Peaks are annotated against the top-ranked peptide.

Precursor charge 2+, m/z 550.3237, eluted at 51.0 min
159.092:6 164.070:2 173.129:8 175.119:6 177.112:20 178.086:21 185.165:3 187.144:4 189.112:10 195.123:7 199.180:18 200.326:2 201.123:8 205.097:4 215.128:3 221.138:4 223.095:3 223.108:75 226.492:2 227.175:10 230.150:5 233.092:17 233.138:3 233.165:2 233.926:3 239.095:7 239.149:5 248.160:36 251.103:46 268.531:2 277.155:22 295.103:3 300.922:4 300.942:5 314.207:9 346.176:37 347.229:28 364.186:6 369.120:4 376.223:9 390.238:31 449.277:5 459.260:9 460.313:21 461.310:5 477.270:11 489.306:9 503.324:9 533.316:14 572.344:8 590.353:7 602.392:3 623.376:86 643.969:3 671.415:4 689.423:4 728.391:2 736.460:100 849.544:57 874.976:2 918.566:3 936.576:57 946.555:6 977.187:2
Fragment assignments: 248.160 is y2 +TK, 347.229 is y3 +V, 460.313 is y4 +L, 623.376 is y5 +Y, 736.460 is y6 +I, 849.544 is y7 +I, 936.576 is y8 +S, 251.103 is b2 +YS, 364.186 is b3 +I, 477.270 is b4 +I, 230.150 is y2-H2O, 918.566 is y8-H2O, 233.092 is b2-H2O, 346.176 is b3-H2O, 459.260 is b4-H2O, 223.108 is a2, 449.277 is a4, 173.129 is int(SI-CO), 199.180 is int(II-CO), 201.123 is int(SI), 227.175 is int(II), 277.155 is int(IY), 314.207 is int(SII), 376.223 is int(YLV), 390.238 is int(IIY), 489.306 is int(IYLV), 503.324 is int(IIYL)
Putative peptide: YSIIYLVTK
Assignment confidence: 99%
Mods: none; Elemental formula: C54H86N10O14; Calculated mass: 1098.6325 Da; Mass error: +0.3 ppm; Measured neutral mass: 1098.633 Da

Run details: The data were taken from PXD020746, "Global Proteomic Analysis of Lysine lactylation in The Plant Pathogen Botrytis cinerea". Conditions of this sample: organism: Botrytis cinerea; strain: B05.10; material: mycelium; genotype: wild type; medium: YEPD; extract: anti-lactyllysine enriched tryptic peptides. Proteolysis was carried out with trypsin. These are HCD spectra acquired on Q Exactive HF.